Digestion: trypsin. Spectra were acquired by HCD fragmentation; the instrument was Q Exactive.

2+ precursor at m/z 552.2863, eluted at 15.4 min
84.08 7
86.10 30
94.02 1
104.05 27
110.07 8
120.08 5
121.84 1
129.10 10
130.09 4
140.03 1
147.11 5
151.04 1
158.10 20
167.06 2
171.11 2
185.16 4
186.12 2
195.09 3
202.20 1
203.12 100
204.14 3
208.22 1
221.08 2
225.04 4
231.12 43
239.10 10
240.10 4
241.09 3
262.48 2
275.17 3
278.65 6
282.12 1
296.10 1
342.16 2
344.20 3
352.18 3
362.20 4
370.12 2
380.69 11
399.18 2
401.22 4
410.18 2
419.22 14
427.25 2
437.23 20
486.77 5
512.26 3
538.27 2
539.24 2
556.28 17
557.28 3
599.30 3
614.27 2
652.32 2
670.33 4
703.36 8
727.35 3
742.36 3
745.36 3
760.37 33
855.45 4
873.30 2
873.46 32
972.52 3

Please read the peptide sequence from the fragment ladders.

The neutral mass of the precursor (m/z 552.2863, 2+) is 1102.558 Da.

Reading from the C-terminal end, the y series starts at water plus a proton (19.018):
y1 147.11: +128.09 = K
y2 204.14: +57.03 = G
y3 275.17: +71.03 = A
y4 362.20: +87.03 = S
y5 419.22: +57.02 = G
y6 556.28: +137.06 = H
y7 703.36: +147.08 = F
y8 760.37: +57.01 = G
y9 873.46: +113.09 = L/I
y10 972.52: +99.06 = V
Subtracting the last y ion from MH+: 131.05 = M

For the b series, read from the N-terminus and start from a proton (1.007):
b2 231.12: +230.11 = a gap (could be M + V, in either order)
b3 344.20: +113.08 = L/I
b4 401.22: +57.02 = G

Assigned peptide MVIGFHGSAGK, theoretical mass 1102.559 Da. The ladders do not distinguish L from I.

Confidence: near certain
Annotation: 84.08 Imm-K-NH3, 86.10 Imm-L/I, 104.05 Imm-M, 110.07 Imm-H, 120.08 Imm-F, 129.10 y1-H2O, 130.09 y1-NH3, 147.11 y1, 171.11 IG internal, 186.12 y2-H2O, 195.09 HG internal, 203.12 a2, 204.14 y2, 231.12 b2, 275.17 y3, 278.65 y6++, 282.12 HGS internal, 342.16 GFH internal, 344.20 b3, 352.18 y7++, 362.20 y4, 380.69 y8++, 399.18 GFHG internal, 401.22 b4, 419.22 y5, 437.23 y9++, 486.77 y10++, 538.27 y6-H2O, 556.28 y6, 703.36 y7, 760.37 y8, 855.45 y9-H2O, 873.46 y9, 972.52 y10